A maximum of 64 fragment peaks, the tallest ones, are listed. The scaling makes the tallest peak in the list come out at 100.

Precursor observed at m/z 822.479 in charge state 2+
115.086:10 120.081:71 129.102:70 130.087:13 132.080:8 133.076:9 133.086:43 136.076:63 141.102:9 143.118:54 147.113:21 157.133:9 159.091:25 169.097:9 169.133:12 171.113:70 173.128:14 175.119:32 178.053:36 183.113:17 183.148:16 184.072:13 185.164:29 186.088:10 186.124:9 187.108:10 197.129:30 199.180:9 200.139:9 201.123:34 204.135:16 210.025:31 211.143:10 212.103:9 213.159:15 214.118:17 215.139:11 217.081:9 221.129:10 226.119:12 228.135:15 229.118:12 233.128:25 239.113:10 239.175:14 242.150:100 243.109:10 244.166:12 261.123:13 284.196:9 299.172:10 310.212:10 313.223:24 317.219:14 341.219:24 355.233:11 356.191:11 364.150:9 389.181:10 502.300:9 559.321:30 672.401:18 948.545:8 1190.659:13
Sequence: GLAVLGGQYLLGGQLGK
Est. probability: 99%
Runners-up: none in contention
Modifications: none | Elemental formula: C75H126N20O21 | Monoisotopic mass: 1642.9406 Da | Explained intensity: 47% | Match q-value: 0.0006 | Order not shown by the fragments: G1-L2, G6-Q8, Y9-L10, G13-Q14
Peak identities: 242.150 b3; 171.113 b2; 129.102 y1-18; 136.076 Imm-Y; 143.118 a2; 559.321 y6; 341.219 b4; 313.223 a4; 147.113 y1; 672.401 y7; 204.135 y2; 228.135 LGG internal; 317.219 y3; 130.087 y1-17; 1190.659 y12; 356.191 LGGQ internal; 187.108 y2-17; 299.172 GQL internal; 243.109 GGQ internal; 284.196 LAV internal; 502.300 y5; 186.124 y2-18; 948.545 y9

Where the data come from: Organism of origin: Xenopus laevis. Digestion: trypsin. Spectra from Q Exactive.